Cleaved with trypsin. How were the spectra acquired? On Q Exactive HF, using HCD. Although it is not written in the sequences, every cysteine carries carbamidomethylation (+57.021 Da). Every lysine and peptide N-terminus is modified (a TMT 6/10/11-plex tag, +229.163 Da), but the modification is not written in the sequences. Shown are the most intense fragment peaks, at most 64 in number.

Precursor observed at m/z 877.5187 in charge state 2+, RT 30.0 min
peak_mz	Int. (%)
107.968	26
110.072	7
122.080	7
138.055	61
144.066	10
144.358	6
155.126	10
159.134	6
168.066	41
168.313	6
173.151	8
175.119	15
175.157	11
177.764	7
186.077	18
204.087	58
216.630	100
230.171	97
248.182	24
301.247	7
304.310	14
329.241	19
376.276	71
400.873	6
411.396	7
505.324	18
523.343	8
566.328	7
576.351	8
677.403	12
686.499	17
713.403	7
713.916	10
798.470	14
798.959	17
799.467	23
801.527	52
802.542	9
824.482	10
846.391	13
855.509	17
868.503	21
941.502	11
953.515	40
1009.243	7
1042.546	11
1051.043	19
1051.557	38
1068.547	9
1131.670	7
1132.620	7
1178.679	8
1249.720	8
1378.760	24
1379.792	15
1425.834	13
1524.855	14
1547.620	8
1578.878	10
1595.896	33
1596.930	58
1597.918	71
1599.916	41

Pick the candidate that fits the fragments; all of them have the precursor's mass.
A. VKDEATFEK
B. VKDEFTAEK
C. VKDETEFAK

Option B. b and y ion matches: 11 for A, 14 for B and 9 for C.

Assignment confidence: 99%
Assigned peaks:
ion	m/z
intact tag	230.171
a1	301.247
b1	329.241
y1	376.276
y2	505.324
y3	576.351
y4	677.403
b2	686.499
y8^2	713.403
b3	801.527
y5	824.482
prec-H2O^2	868.503
y6	953.515
y7	1068.547
b6	1178.679
b7	1249.720
b8	1378.760